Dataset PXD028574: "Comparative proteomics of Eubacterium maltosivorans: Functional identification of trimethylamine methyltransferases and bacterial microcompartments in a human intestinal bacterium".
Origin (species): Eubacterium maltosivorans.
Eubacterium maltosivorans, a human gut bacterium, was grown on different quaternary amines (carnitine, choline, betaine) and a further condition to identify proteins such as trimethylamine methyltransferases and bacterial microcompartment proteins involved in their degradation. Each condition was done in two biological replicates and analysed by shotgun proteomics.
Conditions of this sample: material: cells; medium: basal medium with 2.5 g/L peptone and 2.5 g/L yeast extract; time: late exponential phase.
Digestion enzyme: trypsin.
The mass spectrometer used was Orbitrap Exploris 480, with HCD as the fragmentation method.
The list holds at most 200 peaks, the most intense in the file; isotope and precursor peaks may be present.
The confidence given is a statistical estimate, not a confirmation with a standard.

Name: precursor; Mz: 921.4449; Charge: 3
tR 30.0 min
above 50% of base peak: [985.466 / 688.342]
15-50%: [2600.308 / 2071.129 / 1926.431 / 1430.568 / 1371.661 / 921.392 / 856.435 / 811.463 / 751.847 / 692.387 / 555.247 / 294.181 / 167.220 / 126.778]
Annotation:
- 294.18: y2
- 692.39: y6
- 688.34: b6
- 856.44: b8
- 985.47: b9
Best hit: RTVAEMPAEQEEIEEAQEEGVIFK
Certainty: 0.60